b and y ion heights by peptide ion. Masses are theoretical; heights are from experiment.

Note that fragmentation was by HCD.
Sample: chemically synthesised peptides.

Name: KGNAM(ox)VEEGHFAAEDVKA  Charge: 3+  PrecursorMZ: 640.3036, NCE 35
186.1237(45) (b2+)
218.1499(954) (y2+)
317.2183(454) (y3+)
371.2037(91) (b4+)
494.2484(91) (y9++)
518.2391(45) (b5+)
535.2402(1000) (b10++)
561.2878(45) (y5+)
608.7744(409) (b11++)
617.3076(91) (b6+)
632.3250(91) (y6+)
644.2930(500) (b12++)
679.8115(273) (b13++)
703.3621(136) (y7+)
744.3328(182) (b14++)
746.3502(91) (b7+)
801.8463(728) (b15++)
850.4305(136) (y8+)
851.3805(91) (b16++)
875.3928(91) (b8+)
932.4142(273) (b9+)
1069.4731(91) (b10+)

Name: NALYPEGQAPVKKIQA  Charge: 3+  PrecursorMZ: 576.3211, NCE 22
186.0873(170) (b2+)
218.1135(20) (y2+)
299.1714(350) (b3+)
462.2347(100) (b4+)
520.3166(20) (y10++)
584.8379(20) (y11++)
633.3643(1000) (y12++)
714.8959(590) (y13++)
771.4379(300) (y14++)
783.5087(10) (y7+)

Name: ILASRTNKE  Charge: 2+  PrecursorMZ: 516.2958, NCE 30
148.0604(167) (y1+)
227.1754(361) (b2+)
276.1554(56) (y2+)
403.2118(194) (y7++)
442.7693(56) (b8++)
459.7538(278) (y8++)
541.3456(28) (b5+)
647.3471(28) (y5+)
734.3792(139) (y6+)
756.4363(83) (b7+)
805.4163(1000) (y7+)
884.5312(28) (b8+)
918.5003(111) (y8+)